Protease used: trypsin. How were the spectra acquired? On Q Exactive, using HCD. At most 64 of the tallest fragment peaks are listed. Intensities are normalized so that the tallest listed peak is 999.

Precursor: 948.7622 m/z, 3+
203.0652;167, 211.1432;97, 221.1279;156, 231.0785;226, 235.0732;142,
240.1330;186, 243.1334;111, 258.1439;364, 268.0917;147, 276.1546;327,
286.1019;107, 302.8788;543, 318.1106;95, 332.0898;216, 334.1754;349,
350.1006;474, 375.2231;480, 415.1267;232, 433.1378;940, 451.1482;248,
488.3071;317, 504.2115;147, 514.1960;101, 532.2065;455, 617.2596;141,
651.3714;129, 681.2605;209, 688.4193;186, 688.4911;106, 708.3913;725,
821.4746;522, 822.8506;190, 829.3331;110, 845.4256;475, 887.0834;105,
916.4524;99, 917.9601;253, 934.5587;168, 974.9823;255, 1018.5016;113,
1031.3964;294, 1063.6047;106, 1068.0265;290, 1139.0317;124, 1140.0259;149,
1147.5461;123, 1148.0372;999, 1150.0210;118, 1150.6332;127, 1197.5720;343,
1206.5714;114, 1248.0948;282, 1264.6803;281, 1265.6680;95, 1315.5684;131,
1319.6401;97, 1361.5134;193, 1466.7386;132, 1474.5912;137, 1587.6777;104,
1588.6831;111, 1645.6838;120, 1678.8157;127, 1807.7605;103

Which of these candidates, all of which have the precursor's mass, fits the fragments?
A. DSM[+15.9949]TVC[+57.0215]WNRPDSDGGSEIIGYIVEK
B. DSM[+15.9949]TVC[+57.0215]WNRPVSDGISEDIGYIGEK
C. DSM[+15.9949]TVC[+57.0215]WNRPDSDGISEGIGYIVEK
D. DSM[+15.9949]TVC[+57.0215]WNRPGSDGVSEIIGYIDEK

DSM[+15.9949]TVC[+57.0215]WNRPDSDGGSEIIGYIVEK, choice A. How many b and y ions does each candidate match? 21 for A, 11 for B, 18 for C and 12 for D.

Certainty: 99%
Labelled peaks: 203.07 = b2, 235.07 = int SM[+15.9949], 243.13 = int EI, 258.14 = y2-H2O, 276.15 = y2, 286.10 = b3-CH4SO, 332.09 = b3-H2O, 334.18 = int IGY, 350.10 = b3, 375.22 = y3, 433.14 = b4-H2O, 451.15 = b4, 488.31 = y4, 532.21 = b5-H2O, 617.26 = int C[+57.0215]WNR, 651.37 = y5, 681.26 = b11-NH3++, 708.39 = y6, 821.47 = y7, 917.96 = y17++, 934.56 = y8, 974.98 = y18++, 1063.60 = y9, 1068.03 = y19++, 1139.03 = y20-H2O++, 1148.04 = y20++, 1150.63 = y10, 1197.57 = y21++, 1248.09 = y22++, 1264.68 = y12, 1361.51 = b11-NH3, 1466.74 = y14, 1678.82 = y16